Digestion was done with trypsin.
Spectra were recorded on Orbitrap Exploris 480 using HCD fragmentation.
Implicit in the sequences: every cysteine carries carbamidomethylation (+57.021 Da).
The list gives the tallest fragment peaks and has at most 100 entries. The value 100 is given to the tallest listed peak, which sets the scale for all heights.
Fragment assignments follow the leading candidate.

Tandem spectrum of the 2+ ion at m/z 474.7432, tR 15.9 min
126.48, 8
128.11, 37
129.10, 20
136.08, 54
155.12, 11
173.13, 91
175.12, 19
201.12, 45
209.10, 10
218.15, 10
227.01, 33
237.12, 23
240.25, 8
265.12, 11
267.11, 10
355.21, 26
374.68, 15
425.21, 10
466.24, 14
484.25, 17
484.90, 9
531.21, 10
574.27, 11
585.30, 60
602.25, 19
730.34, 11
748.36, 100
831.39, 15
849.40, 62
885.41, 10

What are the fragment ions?
129.10 y1-18, 136.08 immonium Y, 173.13 a2, 201.12 b2, 209.10 internal HA, 218.15 y2, 237.12 internal TY-28, 265.12 internal TY, 267.11 internal EH, 355.21 y3, 374.68 y6(2+), 425.21 y7(2+), 466.24 y4-18, 484.25 y4, 585.30 y5, 730.34 y6-18, 748.36 y6, 831.39 y7-18, 849.40 y7

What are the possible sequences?
VTYTEHAK - near certain, 99%

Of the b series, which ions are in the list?
b2.

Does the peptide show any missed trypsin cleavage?
None present.

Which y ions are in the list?
y2, y3, y4, y5, y6 and y7.